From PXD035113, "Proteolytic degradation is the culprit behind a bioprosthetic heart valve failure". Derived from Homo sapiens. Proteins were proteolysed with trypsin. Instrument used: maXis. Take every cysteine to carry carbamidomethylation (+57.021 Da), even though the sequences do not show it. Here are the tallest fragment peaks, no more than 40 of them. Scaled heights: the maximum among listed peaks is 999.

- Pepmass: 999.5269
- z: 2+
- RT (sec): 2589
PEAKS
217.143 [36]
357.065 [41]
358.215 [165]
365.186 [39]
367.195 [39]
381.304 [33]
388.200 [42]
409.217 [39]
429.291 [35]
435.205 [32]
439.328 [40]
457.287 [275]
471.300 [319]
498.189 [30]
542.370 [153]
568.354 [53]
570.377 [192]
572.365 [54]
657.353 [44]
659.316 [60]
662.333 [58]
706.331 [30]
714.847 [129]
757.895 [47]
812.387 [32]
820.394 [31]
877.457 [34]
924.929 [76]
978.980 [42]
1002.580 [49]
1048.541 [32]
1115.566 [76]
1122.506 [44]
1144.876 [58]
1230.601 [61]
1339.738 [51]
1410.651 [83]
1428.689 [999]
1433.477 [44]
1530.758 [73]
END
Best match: LMIIVPTDTQNIFFMSK 99%
Mods: none
Chemical formula: C92H148N20O25S2
Calculated monoisotopic mass: 1997.0366 Da
Mass error: +1.3 ppm
Cleavages seen: 8 of 16
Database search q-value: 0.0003
Neutral mass: 1997.039 Da
Residues whose order the peaks leave open: L1-M2, P6-T7, T9-I12, M15-K17
Fragment ions: y3 (365.186), y5 (659.316), y9 (1115.566), y10 (1230.601), y12 (1428.689), y12 2+ (714.847), y15 2+ (877.457), b3 (358.215), b4 (471.300), b5 (570.377), b12 (1339.738), y12-H2O (1410.651), y12-NH3 2+ (706.331), int(MIIV) (457.287)